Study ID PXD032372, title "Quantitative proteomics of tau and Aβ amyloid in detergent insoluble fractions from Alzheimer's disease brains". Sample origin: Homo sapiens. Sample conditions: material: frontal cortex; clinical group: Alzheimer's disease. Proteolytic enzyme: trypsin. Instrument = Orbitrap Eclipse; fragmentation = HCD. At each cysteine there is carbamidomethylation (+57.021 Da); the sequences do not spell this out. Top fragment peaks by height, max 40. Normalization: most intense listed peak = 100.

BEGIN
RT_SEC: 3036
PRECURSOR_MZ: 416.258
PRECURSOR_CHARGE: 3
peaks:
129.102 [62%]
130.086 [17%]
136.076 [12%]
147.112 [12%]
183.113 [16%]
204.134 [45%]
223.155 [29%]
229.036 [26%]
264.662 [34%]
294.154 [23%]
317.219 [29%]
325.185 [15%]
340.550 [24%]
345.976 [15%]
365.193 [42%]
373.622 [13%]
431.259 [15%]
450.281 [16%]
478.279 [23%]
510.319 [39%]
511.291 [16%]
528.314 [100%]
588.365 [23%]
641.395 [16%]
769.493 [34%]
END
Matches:
1) AGVHIKLPNLGK	near certain, 99%
Monoisotopic mass: 1245.7557 Da | Bond coverage: 10 of 11 | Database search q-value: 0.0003 | Source protein: Creatine kinase B-type (CKB, P12277) | Protein's organism: Homo sapiens
Marked peaks: 129.10 y1-H2O, 130.09 y1-NH3, 147.11 y1, 204.13 y2, 264.66 y5++, 294.15 internal-GVH, 317.22 y3, 325.19 internal-LPN, 340.55 y9+++, 365.19 b4, 431.26 y4, 450.28 a5, 478.28 b5, 510.32 y9++, 511.29 y5-NH3, 528.31 y5, 588.37 y11++, 641.40 y6, 769.49 y7